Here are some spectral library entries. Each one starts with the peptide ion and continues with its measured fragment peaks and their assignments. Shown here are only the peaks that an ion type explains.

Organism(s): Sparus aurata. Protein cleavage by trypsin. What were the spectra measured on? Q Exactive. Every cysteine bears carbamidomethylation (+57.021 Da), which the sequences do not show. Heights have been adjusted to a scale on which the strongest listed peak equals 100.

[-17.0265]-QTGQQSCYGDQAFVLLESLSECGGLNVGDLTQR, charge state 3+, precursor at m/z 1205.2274
287.13 25 TGQ internal
312.15 15 LES-H2O internal
330.16 13 LES internal
398.16 38 b4
404.22 35 y3
415.19 15 TGQQ internal
517.31 46 y4
526.22 67 b5
613.26 30 b6
632.34 14 y5
689.35 100 y6
755.27 13 b7-H2O
788.42 23 y7
902.46 56 y8
1015.54 18 y9
1072.57 20 y10
1129.59 43 y11
1289.61 41 y12
1290.48 18 b12-NH3
1307.49 37 b12
1418.66 24 y13
1505.69 59 y14
1618.77 19 y15
1705.81 23 y16
1706.81 26 y16 iso1
1947.93 16 y18
2061.02 20 y19
ID confidence: 99%